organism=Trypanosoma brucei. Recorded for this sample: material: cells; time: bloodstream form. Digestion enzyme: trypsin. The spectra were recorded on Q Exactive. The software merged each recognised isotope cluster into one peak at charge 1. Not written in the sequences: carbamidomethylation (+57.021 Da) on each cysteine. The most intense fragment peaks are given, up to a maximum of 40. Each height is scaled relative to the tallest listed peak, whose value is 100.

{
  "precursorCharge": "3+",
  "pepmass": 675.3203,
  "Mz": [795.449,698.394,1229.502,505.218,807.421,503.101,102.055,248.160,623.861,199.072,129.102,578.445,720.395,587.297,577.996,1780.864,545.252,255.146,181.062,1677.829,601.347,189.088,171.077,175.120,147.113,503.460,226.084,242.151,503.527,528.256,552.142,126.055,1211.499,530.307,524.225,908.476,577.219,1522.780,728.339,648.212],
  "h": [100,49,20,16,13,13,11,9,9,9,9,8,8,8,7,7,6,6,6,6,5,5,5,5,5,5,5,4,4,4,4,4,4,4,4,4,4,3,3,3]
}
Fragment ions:
102.055 → a1
175.120 → y1
226.084 → b2-H2O
530.307 → y4
601.347 → y5
698.394 → y6
795.449 → y7
1211.499 → b11-H2O
1229.502 → b11
1522.780 → y14
1780.864 → y16
Best candidate: ENEEAARNDAEPPAVQQR
Confidence: 0.90
Elemental formula: C81H130N28O33
Monoisotopic mass: 2022.9355 Da
Mass error: +1.8 ppm
Share of listed intensity explained: 53%
Observed mass: 2022.939 Da
Residues the ladder does not order: E1-N2, A5-E11, V15-Q17